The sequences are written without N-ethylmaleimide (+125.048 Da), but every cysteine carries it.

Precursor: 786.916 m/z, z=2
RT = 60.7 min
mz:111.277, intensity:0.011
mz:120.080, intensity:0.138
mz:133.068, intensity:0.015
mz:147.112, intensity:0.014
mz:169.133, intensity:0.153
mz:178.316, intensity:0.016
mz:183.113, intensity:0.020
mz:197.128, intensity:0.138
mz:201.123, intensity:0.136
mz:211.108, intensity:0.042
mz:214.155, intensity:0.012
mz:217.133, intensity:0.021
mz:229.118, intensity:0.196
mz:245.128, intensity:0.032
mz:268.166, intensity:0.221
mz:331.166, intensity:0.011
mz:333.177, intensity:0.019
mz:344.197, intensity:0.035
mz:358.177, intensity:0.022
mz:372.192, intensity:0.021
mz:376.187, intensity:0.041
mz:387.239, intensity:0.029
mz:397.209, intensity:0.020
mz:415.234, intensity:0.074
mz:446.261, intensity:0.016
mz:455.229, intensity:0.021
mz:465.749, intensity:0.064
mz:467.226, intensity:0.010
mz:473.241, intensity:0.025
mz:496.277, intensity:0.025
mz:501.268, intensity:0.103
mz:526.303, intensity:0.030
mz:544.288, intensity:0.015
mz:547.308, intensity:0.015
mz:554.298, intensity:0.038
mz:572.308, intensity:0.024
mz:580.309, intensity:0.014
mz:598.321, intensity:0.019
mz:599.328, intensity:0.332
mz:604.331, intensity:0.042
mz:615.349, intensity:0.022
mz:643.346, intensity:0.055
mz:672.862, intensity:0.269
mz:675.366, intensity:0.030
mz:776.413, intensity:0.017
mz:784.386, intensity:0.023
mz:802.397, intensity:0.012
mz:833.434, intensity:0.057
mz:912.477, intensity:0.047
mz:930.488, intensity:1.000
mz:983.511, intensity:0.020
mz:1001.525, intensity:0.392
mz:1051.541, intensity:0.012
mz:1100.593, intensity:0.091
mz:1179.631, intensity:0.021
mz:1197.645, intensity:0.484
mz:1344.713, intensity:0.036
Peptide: DIFPVAPGTAGTLGEK
Estimated probability: 70%
Lower-ranked matches: EVFPVAPGTAGTLGEK, probability 20%
More than one peptide fits the precursor and some of the fragments.
Peak identities for the first candidate: 120.080 (Imm-F) | 147.112 (y1) | 169.133 (internal-PV-CO) | 197.128 (internal-PV) | 201.123 (a2) | 211.108 (b2-H2O) | 217.133 (internal-FP-CO) | 229.118 (b2) | 245.128 (internal-FP) | 268.166 (internal-PVA) | 333.177 (y3) | 344.197 (internal-FPV) | 358.177 (b3-H2O) | 376.187 (b3) | 415.234 (internal-FPVA) | 446.261 (y4) | 455.229 (b4-H2O) | 465.749 (y10^2) | 473.241 (b4) | 501.268 (y11^2) | 547.308 (y5) | 554.298 (b5-H2O) | 572.308 (b5) | 599.328 (y13^2) | 604.331 (y6) | 615.349 (a6) | 643.346 (b6) | 672.862 (y14^2) | 675.366 (y7) | 776.413 (y8) | 833.434 (y9) | 912.477 (y10-H2O) | 930.488 (y10) | 983.511 (y11-H2O) | 1001.525 (y11) | 1100.593 (y12) | 1179.631 (y13-H2O) | 1197.645 (y13) | 1344.713 (y14)

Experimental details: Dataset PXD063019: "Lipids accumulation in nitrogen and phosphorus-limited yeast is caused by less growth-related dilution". Organisms in this study: Yarrowia lipolytica and Rhodotorula toruloides. Recorded for this sample: strain: IFO0880; material: cells; method: label-free data-dependent acquisition, Orbitrap Fusion Lumos. Digested with trypsin. The data were collected using HCD fragmentation.